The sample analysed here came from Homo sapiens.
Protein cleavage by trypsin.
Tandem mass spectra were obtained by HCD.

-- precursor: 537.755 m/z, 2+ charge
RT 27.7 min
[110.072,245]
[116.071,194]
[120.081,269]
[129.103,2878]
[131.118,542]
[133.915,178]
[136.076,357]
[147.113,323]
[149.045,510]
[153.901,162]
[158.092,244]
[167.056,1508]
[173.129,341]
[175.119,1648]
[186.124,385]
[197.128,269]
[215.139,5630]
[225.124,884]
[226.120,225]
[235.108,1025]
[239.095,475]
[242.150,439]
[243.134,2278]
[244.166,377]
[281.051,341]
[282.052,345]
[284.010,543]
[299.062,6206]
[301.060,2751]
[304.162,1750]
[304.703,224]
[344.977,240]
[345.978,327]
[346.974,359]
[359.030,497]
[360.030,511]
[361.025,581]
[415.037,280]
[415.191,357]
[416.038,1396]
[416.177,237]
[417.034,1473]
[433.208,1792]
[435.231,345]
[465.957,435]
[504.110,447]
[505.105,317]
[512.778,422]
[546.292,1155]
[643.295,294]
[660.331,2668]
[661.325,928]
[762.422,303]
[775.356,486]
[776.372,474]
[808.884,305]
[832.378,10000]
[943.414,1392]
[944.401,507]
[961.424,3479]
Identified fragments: 175.119 = y1, 304.162 = y2, 433.208 = y3, 546.292 = y4, 660.331 = y5, 775.356 = y6, 832.378 = y7, 961.424 = y8, 243.134 = b2, 158.092 = y1-NH3, 415.191 = y3-H2O, 416.177 = y3-NH3, 943.414 = y8-H2O, 944.401 = y8-NH3, 225.124 = b2-H2O, 215.139 = a2
Potential peptides: {"LQ(+0.98)GDNLEER": 0.99}
Chemical formula: C43H71N13O19 | Monoisotopic mass: 1073.4989 Da | Intensity explained: 53% | Bond coverage: 8 of 8 | Protein: Uncharacterized protein C8orf34 (C8orf34, Q49A92) | Measured neutral mass: 1073.495 Da | Residues whose order the peaks leave open: none